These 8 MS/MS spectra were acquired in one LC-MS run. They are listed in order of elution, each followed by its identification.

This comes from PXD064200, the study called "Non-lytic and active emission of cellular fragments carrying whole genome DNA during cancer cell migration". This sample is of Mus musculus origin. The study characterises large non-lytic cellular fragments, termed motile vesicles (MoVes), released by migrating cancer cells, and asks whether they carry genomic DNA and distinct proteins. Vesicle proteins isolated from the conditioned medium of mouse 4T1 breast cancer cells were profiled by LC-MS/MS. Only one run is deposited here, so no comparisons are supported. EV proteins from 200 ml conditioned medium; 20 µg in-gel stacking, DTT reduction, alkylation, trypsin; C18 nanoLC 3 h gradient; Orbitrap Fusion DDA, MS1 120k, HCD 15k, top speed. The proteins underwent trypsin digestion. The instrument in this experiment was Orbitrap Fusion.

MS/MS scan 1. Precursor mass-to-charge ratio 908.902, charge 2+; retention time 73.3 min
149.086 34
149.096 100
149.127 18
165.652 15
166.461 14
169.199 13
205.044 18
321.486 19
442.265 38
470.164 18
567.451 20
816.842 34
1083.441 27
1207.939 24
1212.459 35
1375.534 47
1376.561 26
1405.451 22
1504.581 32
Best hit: LAKEYEATLEEC(cm)C(cm)AK
Match confidence: 90%
Also possible: none
Annotated peaks: b4 442.27 | y13++ 816.84 | y9 1083.44 | y10 1212.46 | y11 1375.53 | y12 1504.58

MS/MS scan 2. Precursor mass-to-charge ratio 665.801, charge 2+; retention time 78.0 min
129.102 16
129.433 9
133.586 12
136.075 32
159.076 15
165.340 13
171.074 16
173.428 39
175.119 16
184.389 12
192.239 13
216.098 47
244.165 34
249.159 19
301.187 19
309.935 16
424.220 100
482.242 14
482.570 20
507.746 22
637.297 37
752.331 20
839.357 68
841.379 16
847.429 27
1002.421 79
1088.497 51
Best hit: TGGLYSC(cm)DITSR
Match confidence: 98%
Also possible: none
Annotated peaks: imm Y 136.08 | b2 159.08 | y1 175.12 | b3 216.10 | y6 752.33 | y7 839.36 | y8 1002.42

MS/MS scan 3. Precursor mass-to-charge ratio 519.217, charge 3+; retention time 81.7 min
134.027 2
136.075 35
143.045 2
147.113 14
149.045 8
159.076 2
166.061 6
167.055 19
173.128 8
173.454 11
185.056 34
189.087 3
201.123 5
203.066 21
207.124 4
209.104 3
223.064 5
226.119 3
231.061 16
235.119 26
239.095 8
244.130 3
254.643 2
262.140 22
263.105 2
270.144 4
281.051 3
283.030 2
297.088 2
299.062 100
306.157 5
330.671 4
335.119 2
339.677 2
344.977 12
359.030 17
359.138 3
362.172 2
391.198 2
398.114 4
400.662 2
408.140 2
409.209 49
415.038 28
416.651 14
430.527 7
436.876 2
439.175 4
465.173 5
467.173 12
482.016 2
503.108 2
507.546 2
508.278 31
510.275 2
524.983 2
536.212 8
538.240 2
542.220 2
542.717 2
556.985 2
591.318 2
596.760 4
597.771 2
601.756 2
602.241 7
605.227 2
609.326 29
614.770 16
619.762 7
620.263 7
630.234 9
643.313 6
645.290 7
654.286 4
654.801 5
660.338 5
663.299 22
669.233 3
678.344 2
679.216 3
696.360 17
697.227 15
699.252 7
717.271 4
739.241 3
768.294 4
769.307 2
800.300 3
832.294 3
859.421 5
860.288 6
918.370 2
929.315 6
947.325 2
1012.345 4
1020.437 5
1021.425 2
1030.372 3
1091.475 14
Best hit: DDPHAC(cm)YSTVFDK
Match confidence: 99%
Also possible: none
Annotated peaks: imm Y 136.08 | y1 147.11 | int TV-CO 173.13 | int ST 189.09 | int TV 201.12 | a2 203.07 | int PH-CO 207.12 | int HA 209.10 | b2 231.06 | int PH 235.12 | y2-H2O 244.13 | y4++ 254.64 | y2 262.14 | int FD 263.11 | int PHA 306.16 | y6-H2O++ 339.68 | int VFD 362.17 | y3-H2O 391.20 | y3 409.21 | b4 465.17 | int PHAC(cm) 467.17 | y4 508.28 | b5 536.21 | y5-H2O 591.32 | y5 609.33 | y10++ 614.77 | int PHAC(cm)Y 630.23 | y11-H2O++ 654.29 | y11++ 663.30 | a6 669.23 | y6-H2O 678.34 | b6-H2O 679.22 | y6 696.36 | b6 697.23 | int PHAC(cm)YS 717.27 | a7 832.29 | y7 859.42 | b7 860.29 | b8-H2O 929.32 | b8 947.33 | y8 1020.44 | y9 1091.48

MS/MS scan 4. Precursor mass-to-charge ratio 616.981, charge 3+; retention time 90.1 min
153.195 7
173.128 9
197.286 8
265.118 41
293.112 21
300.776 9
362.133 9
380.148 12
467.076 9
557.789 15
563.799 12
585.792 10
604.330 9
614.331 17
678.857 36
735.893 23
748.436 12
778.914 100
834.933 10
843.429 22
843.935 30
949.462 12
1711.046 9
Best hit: YESLELC(cm)RPVLQQGR
Match confidence: 90%
Also possible: none
Annotated peaks: a2 265.12 | b2 293.11 | b3-H2O 362.13 | b3 380.15 | y9++ 557.79 | y10++ 614.33 | y11++ 678.86 | y13++ 778.91 | y14-NH3++ 834.93 | y14++ 843.43 | y14++ 13C 843.94

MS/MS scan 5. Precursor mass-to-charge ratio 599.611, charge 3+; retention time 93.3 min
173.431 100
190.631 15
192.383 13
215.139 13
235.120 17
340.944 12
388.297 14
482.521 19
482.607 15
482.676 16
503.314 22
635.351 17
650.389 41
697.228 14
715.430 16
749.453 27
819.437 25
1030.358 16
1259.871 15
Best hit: DDPHAC(cm)YSTVFDKLK
Match confidence: 90%
Also possible: none
Annotated peaks: y3 388.30 | y4 503.31 | y5 650.39 | b6 697.23 | y6 749.45 | b9-H2O 1030.36

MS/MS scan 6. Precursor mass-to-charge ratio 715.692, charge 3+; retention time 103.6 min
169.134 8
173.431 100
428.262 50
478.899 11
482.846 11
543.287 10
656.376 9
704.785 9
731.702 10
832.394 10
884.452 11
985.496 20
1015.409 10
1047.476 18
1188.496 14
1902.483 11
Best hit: KAC(cm)ADATLSQITNNIDPVGR
Match confidence: 90%
Also possible: none
Annotated peaks: y4 428.26 | y5 543.29 | y6 656.38 | b8 832.39 | y8 884.45 | y9 985.50 | b10 1047.48

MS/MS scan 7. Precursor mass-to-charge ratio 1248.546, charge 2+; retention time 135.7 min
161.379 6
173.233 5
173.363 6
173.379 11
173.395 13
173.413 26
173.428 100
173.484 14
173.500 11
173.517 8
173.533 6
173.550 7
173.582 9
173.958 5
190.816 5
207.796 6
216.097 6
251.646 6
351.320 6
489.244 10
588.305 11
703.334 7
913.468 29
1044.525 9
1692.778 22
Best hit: TNTNVNC(cm)PIEC(cm)FMPLDVQADR
Match confidence: 90%
Also possible: none
Annotated peaks: b2 216.10 | y4 489.24 | y5 588.31 | y6 703.33 | y8 913.47 | y9 1044.53

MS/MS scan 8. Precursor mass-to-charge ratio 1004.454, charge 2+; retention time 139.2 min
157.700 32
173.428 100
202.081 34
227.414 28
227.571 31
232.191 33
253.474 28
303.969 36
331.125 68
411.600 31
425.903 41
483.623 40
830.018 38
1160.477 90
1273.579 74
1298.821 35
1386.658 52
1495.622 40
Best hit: SNEYQLIDC(cm)AQYFLDK
Match confidence: 90%
Also possible: none
Annotated peaks: b2 202.08 | b3 331.13 | y9 1160.48 | y10 1273.58 | y11 1386.66